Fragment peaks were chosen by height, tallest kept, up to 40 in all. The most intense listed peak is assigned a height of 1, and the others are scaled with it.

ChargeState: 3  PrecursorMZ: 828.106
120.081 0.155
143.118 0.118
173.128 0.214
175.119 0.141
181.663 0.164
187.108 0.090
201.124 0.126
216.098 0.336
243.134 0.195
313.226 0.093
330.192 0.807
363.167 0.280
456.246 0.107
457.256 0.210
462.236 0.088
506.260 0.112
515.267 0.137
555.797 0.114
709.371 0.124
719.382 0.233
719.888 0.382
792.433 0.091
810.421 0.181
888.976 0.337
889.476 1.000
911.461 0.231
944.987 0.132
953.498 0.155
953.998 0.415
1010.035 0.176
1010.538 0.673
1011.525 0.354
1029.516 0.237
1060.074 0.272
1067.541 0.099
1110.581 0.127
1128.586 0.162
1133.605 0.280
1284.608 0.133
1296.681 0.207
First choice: AVGIDLGTTNSVVSVLEGGDPVVVAN
Est. probability: 0.60
Measured neutral mass: 2481.296 Da
Fragment matches: 456.246 (b5) | 1029.516 (b11) | 1128.586 (b12) | 810.421 (b9-H2O) | 1011.525 (b11-H2O) | 1110.581 (b12-H2O) | 1296.681 (b14-H2O) | 143.118 (a2)

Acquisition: The sample originates from Mycobacterium tuberculosis H37Rv. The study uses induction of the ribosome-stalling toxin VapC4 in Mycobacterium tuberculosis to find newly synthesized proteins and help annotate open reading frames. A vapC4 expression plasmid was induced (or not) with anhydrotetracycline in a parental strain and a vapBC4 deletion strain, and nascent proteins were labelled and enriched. The digest was prepared with trypsin. For these measurements the instrument was Orbitrap Eclipse.